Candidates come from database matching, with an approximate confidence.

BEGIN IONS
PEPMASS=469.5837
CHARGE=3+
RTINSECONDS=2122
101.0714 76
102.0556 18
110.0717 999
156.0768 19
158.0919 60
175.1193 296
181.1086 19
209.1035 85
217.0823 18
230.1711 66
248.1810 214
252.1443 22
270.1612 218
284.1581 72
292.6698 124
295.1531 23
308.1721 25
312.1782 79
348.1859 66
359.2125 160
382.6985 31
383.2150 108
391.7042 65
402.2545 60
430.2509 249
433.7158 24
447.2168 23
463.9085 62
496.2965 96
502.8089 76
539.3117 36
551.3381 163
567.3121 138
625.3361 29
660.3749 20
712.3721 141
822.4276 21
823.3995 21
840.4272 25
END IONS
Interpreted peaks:
  175.1193 y1
  312.1782 y2
  383.2150 y3
  496.2965 y4
  625.3361 y5
  712.3721 y6
  840.4272 y7
  359.2125 b1
  430.2509 b2
  567.3121 b3
  284.1581 b3++
  348.1859 b4++
  391.7042 b5++
  158.0919 y1-NH3
  295.1531 y2-NH3
  822.4276 y7-H2O
  823.3995 y7-NH3
  382.6985 b5-H2O++
  447.2168 b6-H2O++
  402.2545 a2
  539.3117 a3
  463.9085 precursor-NH3+++
  181.1086 int(AH-CO)
  209.1035 int(AH)
  217.0823 int(SE)
  101.0714 imm(Q)
  102.0556 imm(E)
  110.0717 imm(H)
  230.1711 cleaved tag
Call: (tmt)-EAHQSEIAHR
Confidence: almost certain
Modified residues: a TMT 6/10/11-plex tag on the N-terminus; Calculated mass: 1405.7265 Da; Explained intensity: 78%; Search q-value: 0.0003; Protein's organism: Felis catus; Observed mass: 1405.729 Da

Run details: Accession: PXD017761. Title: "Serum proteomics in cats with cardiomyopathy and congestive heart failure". Derived from Felis catus. Sample conditions: material: serum. The peptides result from digestion with trypsin. The data come from Q Exactive.